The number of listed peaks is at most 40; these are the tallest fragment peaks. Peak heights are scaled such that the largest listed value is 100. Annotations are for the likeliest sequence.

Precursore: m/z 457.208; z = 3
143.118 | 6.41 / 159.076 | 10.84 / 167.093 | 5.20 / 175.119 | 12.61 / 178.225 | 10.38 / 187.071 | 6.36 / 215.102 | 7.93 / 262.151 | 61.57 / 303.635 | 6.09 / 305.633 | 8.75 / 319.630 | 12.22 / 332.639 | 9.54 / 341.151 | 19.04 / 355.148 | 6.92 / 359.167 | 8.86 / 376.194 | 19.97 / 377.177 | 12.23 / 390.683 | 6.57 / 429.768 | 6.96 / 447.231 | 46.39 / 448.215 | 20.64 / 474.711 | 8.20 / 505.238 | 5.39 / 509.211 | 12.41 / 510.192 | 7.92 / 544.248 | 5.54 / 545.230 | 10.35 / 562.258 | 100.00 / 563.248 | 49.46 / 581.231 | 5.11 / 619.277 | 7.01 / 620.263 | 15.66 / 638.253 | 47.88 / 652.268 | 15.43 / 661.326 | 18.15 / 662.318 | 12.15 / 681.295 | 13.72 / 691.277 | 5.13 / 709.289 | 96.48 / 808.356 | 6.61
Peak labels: -
Leading candidate: none found
Precursor neutral mass: 1368.602 Da

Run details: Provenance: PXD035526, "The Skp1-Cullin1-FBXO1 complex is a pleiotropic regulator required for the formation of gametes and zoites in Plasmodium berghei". Sample: Plasmodium berghei anka. Sample conditions: strain: ANKA; extract: anti-HA co-immunoprecipitation.